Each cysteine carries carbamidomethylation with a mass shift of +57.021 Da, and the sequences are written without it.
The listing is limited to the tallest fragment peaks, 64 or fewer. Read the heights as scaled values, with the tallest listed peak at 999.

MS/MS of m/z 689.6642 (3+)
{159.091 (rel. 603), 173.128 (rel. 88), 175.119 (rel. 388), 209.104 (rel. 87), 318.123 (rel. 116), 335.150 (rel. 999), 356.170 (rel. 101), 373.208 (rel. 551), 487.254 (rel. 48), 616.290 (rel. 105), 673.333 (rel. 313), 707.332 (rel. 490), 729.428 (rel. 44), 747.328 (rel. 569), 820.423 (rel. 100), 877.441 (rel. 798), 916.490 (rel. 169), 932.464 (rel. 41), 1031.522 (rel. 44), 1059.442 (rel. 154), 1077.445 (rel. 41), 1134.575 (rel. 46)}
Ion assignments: 373.208 y3+ +PEK, 487.254 y4+ +N, 707.332 y6+ +GY, 820.423 y7+ +I, 877.441 y8+ +G, 1134.575 y11+ +GSI, 209.104 b2+ +HA, 356.170 b3+ +F, 616.290 b5+ +PY, 747.328 b6+ +M, 1077.445 b9+ +WGS, 1059.442 b9-H2O+, 159.091 Imm-W
Peptide: HAFPYMWGSIGIGYNPEK [99%]
Mods: none | Formula: C98H135N23O25S | Precursor error: -0.6 ppm | Organism: Pseudomonas putida

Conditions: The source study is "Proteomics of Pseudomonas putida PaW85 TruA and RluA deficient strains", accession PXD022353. The sample material stems from Pseudomonas putida KT2440. Sample details: strain: PaW85 (KT2440 isogenic); material: whole cells; genotype: rluA deletion; medium: M9 glucose + casamino acids; time: mid-log phase. The peptides result from digestion with trypsin. Instrument for these spectra: LTQ Orbitrap XL.